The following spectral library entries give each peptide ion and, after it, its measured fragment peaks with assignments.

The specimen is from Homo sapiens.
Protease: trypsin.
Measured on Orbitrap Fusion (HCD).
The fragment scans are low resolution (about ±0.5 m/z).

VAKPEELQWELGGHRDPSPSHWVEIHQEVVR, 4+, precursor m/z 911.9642
129.1 (39)
130.1 (4)
143.1 (2) <a2>
159.1 (2) <Imm-W>
171.2 (2) <b2>
175.1 (2) <y1>
200.2 (7)
201.3 (2)
274.3 (2) <y2>
275.2 (3)
299.3 (3) <b3>
303.3 (5)
338.9 (4)
359.3 (2)
388.4 (2)
402.5 (11)
403.3 (2)
499.9 (2)
508.9 (4)
517.4 (4)
630.4 (2) <y5>
646.4 (5)
647.6 (3)
660.0 (3)
716.6 (9) <y11^2>
717.4 (5)
767.5 (4)
777.8 (5)
778.6 (4)
784.5 (4)
837.7 (17)
869.7 (19)
870.4 (13)
879.8 (6)
880.5 (5) <y7>
887.3 (5)
900.6 (16) <y15^2>
906.0 (22)
906.9 (18)
908.1 (10)
909.5 (72)
1009.5 (5) <y8>
1019.5 (5)
1027.1 (4) <y17-H2O^2>
1036.0 (7) <y17^2>
1076.7 (4)
1084.3 (5)
1108.6 (6) <y9>
1110.6 (6)
1111.5 (6)
1116.6 (100) <y28^3>
1117.3 (44)
1118.1 (8)
1218.7 (3)
1231.4 (5)
1247.1 (5)
1256.7 (3)
1283.9 (3)
1289.6 (6)
1304.6 (3)
1305.7 (3)
1313.3 (4)
1375.8 (3) <y23^2>
1547.7 (2)
Estimated confidence: very high

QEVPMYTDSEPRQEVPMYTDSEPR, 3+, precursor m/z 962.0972
129.1 (8)
136.1 (6) <Imm-Y>
147.2 (5)
175.2 (8) <y1>
185.2 (5)
195.0 (4)
201.2 (8) <y3^2>
229.2 (10)
240.2 (16) <b2-H2O>
241.2 (10)
258.0 (38) <b2>
272.1 (20) <y2>
312.2 (4)
339.1 (17) <b3-H2O>
340.2 (9)
357.2 (35) <b3>
358.4 (8) <b3 13C>
428.1 (4)
437.2 (4) <b4-NH3>
485.3 (4)
488.3 (11) <y4>
493.2 (4)
504.2 (4)
603.8 (4)
619.2 (5)
667.4 (6)
687.0 (4)
690.3 (5)
696.1 (4)
704.5 (5)
712.8 (7)
717.2 (5)
730.1 (5)
754.0 (4)
778.1 (4)
813.0 (11)
843.5 (7)
844.4 (8)
852.7 (11) <y14^2>
853.6 (12)
867.7 (7)
956.2 (28) <precursor-H2O^3>
957.0 (22)
1055.3 (5)
1065.4 (6)
1069.2 (20) <y18^2>
1070.3 (9)
1095.5 (18) <y9>
1096.5 (9) <y9 13C>
1142.0 (6)
1150.8 (20) <y19^2>
1151.5 (8)
1152.7 (5)
1162.6 (5)
1194.8 (5)
1215.9 (9) <y20^2>
1216.7 (11)
1219.2 (32)
1262.7 (7)
1264.8 (100) <y21^2>
1265.6 (76)
1314.4 (19) <y22^2>
1315.3 (13)
1424.7 (4)
Estimated confidence: very high

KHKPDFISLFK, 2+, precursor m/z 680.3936
129.1 (100) <y1-H2O>
130.1 (34)
136.1 (30)
147.1 (36) <y1>
159.0 (26)
186.1 (27)
204.2 (36)
226.1 (42)
241.1 (42)
244.1 (36)
258.1 (82)
266.2 (45) <b2>
317.2 (35)
340.2 (15)
364.1 (41)
383.9 (30)
385.0 (13)
394.2 (13) <b3>
406.3 (8)
441.0 (10)
477.2 (10)
480.3 (17)
494.4 (8) <y4>
498.5 (12)
504.4 (10)
534.3 (11)
546.4 (13)
551.4 (13)
559.3 (33)
559.9 (36)
616.5 (28) <y10^2>
629.4 (28)
662.4 (37)
663.4 (26)
718.1 (8)
754.6 (13) <y6>
766.5 (18)
767.4 (10)
778.4 (16)
779.3 (29)
800.4 (8)
807.5 (11)
842.5 (8)
846.0 (9)
851.3 (27)
891.5 (14)
907.5 (37)
908.5 (23)
945.6 (17)
962.8 (12)
966.6 (53) <y8>
967.6 (21) <y8 13C>
1020.5 (12)
1021.5 (10)
1066.6 (10) <b9>
1076.6 (15) <y9-H2O>
1094.6 (25) <y9>
1095.7 (14) <y9 13C>
1108.8 (13)
1117.6 (81)
1118.6 (60)
1123.5 (15)
1124.5 (7)
1231.7 (7) <y10>
Estimated confidence: very high

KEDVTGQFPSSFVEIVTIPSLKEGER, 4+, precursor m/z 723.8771
120.2 (51) <Imm-F>
129.1 (27)
136.2 (20)
175.1 (17) <y1>
185.2 (16)
186.3 (15)
201.2 (23)
229.2 (16)
233.2 (43)
261.2 (25)
283.1 (22)
292.2 (17)
342.2 (11)
361.3 (9) <y3>
391.2 (10)
401.3 (11)
425.3 (11)
458.4 (51) <y8^2>
472.4 (13) <b4 or y4-H2O>
490.4 (10) <y4>
499.3 (16)
515.1 (12) <y9^2>
565.4 (14) <y10^2>
568.7 (28)
569.4 (24)
586.4 (71)
587.4 (30)
613.4 (19)
614.6 (22)
615.4 (17)
647.4 (18)
671.2 (17)
672.1 (15)
714.4 (32) <y6-NH3>
715.4 (20)
736.1 (17) <y13^2>
758.4 (44) <b7>
759.4 (22) <b7 13C>
785.7 (15) <y14^2>
813.5 (29)
814.6 (15)
845.5 (28)
854.0 (15)
878.2 (36)
878.8 (21)
905.5 (35) <b8>
915.5 (100) <y8>
916.5 (54) <y8 13C>
932.5 (23)
933.5 (24) <b17^2>
994.8 (24) <y18^2>
1028.6 (13) <y9>
1042.6 (12)
1043.5 (12)
1060.5 (11)
1061.6 (12) <a10>
1089.7 (15) <b10>
1129.6 (29) <y10>
1130.6 (19) <y10 13C>
1136.6 (21)
1137.6 (19)
1228.6 (19) <y11>
1229.7 (13) <y11 13C>
1243.5 (10)
Estimated confidence: very high